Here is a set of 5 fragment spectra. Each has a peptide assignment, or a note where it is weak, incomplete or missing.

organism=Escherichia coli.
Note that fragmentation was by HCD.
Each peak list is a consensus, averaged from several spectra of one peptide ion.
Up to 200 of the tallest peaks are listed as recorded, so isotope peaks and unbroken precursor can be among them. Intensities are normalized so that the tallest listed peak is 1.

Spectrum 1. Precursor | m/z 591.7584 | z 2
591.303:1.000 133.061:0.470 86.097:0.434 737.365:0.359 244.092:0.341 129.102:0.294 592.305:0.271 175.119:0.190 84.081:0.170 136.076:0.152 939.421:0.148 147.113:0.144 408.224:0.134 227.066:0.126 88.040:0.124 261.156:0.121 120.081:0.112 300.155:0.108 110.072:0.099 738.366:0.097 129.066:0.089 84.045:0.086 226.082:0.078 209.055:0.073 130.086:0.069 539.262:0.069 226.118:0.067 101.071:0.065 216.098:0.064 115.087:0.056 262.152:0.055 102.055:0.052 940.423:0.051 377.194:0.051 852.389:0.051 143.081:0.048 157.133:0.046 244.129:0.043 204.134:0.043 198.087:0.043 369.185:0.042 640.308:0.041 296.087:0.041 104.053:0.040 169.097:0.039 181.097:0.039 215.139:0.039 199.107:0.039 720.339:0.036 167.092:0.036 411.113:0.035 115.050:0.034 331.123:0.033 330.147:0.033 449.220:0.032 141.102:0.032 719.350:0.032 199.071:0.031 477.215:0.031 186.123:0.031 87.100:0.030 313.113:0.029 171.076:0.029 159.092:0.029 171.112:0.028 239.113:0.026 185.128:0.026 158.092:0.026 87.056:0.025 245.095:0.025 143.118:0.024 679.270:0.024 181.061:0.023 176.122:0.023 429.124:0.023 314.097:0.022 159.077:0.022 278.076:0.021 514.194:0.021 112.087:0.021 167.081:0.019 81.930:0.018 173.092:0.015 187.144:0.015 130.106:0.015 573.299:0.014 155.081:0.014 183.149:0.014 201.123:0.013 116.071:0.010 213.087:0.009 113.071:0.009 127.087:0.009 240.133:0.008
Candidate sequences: {"N(deam)QSDPTMFNK": "confident"}
Formula: C49H75N13O19S; Intensity explained: 42%; Bond coverage: 8 of 9; Species: Escherichia coli
Identified fragments: 84.05 [imm. Q-17], 84.08 [imm. K-17], 87.06 [imm. N], 88.04 [a1], 101.07 [imm. Q], 104.05 [imm. M], 120.08 [imm. F], 129.10 [y1-18], 130.09 [y1-17], 130.11 [y1-18 M+1], 147.11 [y1], 216.10 [a2], 226.08 [b2-18], 227.07 [b2-17], 244.09 [b2], 244.13 [y2-17], 245.10 [b2 M+1], 261.16 [y2], 313.11 [b3-18], 314.10 [b3-17], 330.15 [PTM internal], 331.12 [b3], 369.19 [y6^2], 408.22 [y3], 429.12 [b4-17], 477.22 [PTMF internal], 539.26 [y4], 640.31 [y5], 719.35 [y6-18], 720.34 [y6-17], 737.37 [y6], 738.37 [y6 M+1], 852.39 [y7], 939.42 [y8], 940.42 [y8 M+1]

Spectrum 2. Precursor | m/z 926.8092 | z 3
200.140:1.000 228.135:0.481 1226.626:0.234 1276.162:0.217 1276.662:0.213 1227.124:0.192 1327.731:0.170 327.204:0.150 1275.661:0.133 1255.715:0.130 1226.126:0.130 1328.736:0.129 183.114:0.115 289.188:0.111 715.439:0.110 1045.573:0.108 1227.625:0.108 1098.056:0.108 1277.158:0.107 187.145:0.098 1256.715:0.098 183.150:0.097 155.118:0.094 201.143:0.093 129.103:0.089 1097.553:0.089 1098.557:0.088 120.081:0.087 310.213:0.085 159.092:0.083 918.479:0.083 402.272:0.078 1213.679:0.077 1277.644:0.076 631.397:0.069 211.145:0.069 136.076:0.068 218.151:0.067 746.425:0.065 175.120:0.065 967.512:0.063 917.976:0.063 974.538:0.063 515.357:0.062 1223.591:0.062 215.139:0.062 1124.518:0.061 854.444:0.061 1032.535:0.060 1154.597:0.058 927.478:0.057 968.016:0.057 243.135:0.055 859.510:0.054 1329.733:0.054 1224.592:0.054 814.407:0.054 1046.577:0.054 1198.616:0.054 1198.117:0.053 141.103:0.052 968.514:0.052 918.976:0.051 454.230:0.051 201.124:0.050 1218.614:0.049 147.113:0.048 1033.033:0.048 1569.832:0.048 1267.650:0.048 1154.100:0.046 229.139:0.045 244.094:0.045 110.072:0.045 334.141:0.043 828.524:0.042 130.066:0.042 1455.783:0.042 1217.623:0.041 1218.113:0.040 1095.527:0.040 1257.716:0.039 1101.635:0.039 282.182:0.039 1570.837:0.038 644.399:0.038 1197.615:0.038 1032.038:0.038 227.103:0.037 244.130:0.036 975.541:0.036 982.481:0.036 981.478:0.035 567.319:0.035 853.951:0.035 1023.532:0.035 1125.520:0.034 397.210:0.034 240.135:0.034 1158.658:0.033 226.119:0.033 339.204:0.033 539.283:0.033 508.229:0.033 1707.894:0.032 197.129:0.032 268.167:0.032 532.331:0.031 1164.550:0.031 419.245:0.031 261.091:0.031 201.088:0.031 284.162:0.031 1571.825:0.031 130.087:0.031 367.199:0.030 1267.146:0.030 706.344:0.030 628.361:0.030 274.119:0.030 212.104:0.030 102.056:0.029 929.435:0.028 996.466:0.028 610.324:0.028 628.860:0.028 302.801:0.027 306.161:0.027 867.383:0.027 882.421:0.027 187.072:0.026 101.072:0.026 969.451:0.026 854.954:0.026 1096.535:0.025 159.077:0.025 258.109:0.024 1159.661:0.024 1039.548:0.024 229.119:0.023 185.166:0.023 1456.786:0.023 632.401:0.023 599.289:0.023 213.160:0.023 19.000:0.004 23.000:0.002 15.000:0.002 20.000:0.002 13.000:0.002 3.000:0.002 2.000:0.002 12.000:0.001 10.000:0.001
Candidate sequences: {"N(deam)IVGSLMEVGAHNQPESWIAELLAAK": "confident"}
Formula: C123H196N32O39S; Intensity explained: 62%; Bond coverage: 21 of 25; Species: Escherichia coli
Identified fragments: 101.07 [imm. Q], 102.06 [imm. E], 110.07 [imm. H], 129.10 [y1-18], 130.09 [y1-17], 147.11 [y1], 159.09 [imm. W], 200.14 [y2-18], 201.12 [a2], 201.14 [y2-18 M+1], 218.15 [y2], 226.12 [VGS-18 internal], 228.14 [VGA internal], 229.12 [b2], 229.14 [VGA internal M+1], 244.13 [VGS internal], 289.19 [y3], 367.20 [b4-18], 402.27 [y4], 454.23 [b5-18], 515.36 [y5], 567.32 [b6-18], 644.40 [y6], 715.44 [y7], 828.52 [y8], 853.95 [y15^2], 854.44 [y15^2 M+1], 854.95 [y15^2 M+2], 917.98 [y17^2], 918.48 [y17^2 M+1], 918.98 [y17^2 M+2], 967.51 [y18^2], 968.02 [y18^2 M+1], 968.51 [y18^2 M+2], 1032.04 [y19^2], 1032.54 [y19^2 M+1], 1033.03 [y19^2 M+2], 1097.55 [y20^2], 1098.06 [y20^2 M+1], 1098.56 [y20^2 M+2], 1101.64 [y10], 1154.10 [y21^2], 1154.60 [y21^2 M+1], 1197.62 [y22^2], 1198.12 [y22^2 M+1], 1198.62 [y22^2 M+2], 1217.62 [y23-17^2], 1218.11 [y23-17^2 M+1], 1218.61 [y23-17^2 M+2], 1226.13 [y23^2], 1226.63 [y23^2 M+1], 1227.12 [y23^2 M+2], 1227.63 [y23^2 M+3], 1267.15 [y24-17^2], 1267.65 [y24-17^2 M+1], 1275.66 [y24^2], 1276.16 [y24^2 M+1], 1276.66 [y24^2 M+2], 1277.16 [y24^2 M+3], 1327.73 [y12], 1328.74 [y12 M+1], 1329.73 [y12 M+2], 1455.78 [y13], 1456.79 [y13 M+1], 1569.83 [y14], 1570.84 [y14 M+1], 1571.83 [y14 M+2]

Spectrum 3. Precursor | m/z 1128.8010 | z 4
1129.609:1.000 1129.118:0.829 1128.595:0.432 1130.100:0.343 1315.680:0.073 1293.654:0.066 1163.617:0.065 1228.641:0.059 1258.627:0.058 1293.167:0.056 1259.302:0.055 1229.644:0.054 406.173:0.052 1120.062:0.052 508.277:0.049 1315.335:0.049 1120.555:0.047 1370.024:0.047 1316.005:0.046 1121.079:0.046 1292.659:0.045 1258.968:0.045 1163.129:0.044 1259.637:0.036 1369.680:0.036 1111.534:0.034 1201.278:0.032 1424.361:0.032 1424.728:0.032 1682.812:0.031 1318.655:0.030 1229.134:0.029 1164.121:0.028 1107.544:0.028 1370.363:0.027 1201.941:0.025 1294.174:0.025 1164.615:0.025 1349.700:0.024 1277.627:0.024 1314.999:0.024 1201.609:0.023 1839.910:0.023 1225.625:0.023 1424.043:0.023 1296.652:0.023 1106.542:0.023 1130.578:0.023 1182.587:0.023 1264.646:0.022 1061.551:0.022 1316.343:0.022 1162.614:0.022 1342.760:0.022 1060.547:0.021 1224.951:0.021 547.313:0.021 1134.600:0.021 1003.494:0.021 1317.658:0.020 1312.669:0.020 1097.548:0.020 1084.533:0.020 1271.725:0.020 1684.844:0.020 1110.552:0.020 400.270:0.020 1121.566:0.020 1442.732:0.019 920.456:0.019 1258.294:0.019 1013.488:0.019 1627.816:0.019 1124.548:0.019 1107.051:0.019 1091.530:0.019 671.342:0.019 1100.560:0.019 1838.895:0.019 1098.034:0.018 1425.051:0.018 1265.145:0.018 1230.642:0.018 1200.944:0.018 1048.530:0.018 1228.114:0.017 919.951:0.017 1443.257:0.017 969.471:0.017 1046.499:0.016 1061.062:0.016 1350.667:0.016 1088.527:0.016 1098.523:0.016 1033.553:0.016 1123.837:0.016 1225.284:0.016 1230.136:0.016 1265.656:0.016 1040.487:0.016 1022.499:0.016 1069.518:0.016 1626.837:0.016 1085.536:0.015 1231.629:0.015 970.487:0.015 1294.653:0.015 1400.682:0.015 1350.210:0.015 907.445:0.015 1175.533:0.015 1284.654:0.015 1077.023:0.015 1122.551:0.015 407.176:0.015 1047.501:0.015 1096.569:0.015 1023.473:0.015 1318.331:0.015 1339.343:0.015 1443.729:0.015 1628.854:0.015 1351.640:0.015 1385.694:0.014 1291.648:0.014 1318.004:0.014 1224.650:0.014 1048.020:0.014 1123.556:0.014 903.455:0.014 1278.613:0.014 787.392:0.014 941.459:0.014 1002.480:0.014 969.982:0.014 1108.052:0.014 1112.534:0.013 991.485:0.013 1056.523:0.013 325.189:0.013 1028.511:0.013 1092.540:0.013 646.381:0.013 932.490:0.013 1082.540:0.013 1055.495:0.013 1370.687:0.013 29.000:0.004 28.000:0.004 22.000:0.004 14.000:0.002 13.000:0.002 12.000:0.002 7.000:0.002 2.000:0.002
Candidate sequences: {"NQYYGITAGPAYRIN(deam)DWASIYGVVGVGYGKFQTTEYPTYK": "fairly confident"}
Formula: C211H299N49O62; Intensity explained: 14%; Bond coverage: 12 of 39; Species: Escherichia coli
Identified fragments: 406.17 [b3], 407.18 [b3 M+1], 508.28 [y4], 671.34 [y5], 919.95 [y16^2], 920.46 [y16^2 M+1], 969.47 [y17^2], 969.98 [y17^2 M+1], 970.49 [y17^2 M+2], 1002.48 [y8], 1124.55 [prec-17^4], 1224.95 [y33^3], 1225.28 [y33^3 M+1], 1225.63 [y33^3 M+2], 1258.63 [y34^3], 1258.97 [y34^3 M+1], 1259.30 [y34^3 M+2], 1259.64 [y34^3 M+3], 1264.65 [y23^2], 1265.15 [y23^2 M+1], 1265.66 [y23^2 M+2], 1277.63 [y10], 1278.61 [y10 M+1], 1369.68 [y37^3], 1370.02 [y37^3 M+1], 1370.36 [y37^3 M+2], 1370.69 [y37^3 M+3], 1424.04 [y38^3], 1424.36 [y38^3 M+1], 1682.81 [y14], 1838.90 [y16], 1839.91 [y16 M+1]

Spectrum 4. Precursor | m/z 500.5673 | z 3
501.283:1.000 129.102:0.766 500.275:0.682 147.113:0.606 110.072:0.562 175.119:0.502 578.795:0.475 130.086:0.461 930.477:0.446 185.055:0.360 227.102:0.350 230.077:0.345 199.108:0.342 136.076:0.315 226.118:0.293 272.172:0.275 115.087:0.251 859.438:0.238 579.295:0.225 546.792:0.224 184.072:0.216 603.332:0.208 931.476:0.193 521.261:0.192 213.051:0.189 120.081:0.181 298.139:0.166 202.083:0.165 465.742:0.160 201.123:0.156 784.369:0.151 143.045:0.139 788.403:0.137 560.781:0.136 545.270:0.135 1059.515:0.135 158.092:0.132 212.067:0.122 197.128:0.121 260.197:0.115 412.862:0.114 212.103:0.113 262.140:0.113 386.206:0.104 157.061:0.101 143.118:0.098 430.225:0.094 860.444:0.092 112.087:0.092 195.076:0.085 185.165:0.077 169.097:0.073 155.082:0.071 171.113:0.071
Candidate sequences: {"NDN(deam)PQAASRPWDK": "leaning", "NDNPQ(deam)AASRPWDK": "doubtful", "N(deam)DNPQAASRPWDK": "doubtful"}
The site of the modification is ambiguous.
Species: Escherichia coli
Identified fragments (best match): 112.09 [imm. R-17], 129.10 [y1-18], 130.09 [y1-17], 147.11 [y1], 202.08 [a2], 212.07 [b2-18], 213.05 [b2-17], 230.08 [b2], 262.14 [y2], 430.23 [y7^2], 465.74 [y8^2], 521.26 [y9-17^2], 545.27 [y4], 788.40 [y6], 859.44 [y7], 860.44 [y7 M+1], 930.48 [y8], 931.48 [y8 M+1]

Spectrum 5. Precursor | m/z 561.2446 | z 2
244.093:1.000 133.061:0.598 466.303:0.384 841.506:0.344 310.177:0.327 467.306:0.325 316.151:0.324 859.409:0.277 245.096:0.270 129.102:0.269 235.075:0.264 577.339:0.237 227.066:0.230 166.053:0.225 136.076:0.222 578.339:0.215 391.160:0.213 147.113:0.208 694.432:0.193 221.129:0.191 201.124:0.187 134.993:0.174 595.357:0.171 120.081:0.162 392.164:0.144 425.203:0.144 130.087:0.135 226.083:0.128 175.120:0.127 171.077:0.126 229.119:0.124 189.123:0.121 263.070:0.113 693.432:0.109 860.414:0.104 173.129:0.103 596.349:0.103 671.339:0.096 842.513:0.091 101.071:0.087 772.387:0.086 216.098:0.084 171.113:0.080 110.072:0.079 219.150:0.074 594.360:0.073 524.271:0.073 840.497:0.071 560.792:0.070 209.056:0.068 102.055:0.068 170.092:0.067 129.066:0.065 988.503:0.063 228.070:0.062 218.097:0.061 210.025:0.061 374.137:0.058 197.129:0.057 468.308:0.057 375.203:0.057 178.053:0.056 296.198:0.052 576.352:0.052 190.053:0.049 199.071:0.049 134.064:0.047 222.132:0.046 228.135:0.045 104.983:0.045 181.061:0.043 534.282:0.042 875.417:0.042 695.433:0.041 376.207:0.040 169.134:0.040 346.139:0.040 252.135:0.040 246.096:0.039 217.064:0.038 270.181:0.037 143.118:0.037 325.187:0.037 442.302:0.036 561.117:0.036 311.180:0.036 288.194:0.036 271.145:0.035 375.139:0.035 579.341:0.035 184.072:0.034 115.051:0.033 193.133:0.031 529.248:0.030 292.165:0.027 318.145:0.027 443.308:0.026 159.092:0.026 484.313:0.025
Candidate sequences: {"N(deam)M(ox)STFVDYK": "confident"}
Formula: C49H72N10O18S; Intensity explained: 19%; Bond coverage: 7 of 8; Species: Escherichia coli
Identified fragments: 120.08 [imm. F], 129.10 [y1-18], 130.09 [y1-17], 136.08 [imm. Y], 147.11 [y1], 199.07 [b2-64], 235.08 [a2], 263.07 [b2], 292.17 [y2-18], 310.18 [y2], 311.18 [y2 M+1], 425.20 [y3], 524.27 [y4], 529.25 [prec-64^2], 671.34 [y5], 772.39 [y6]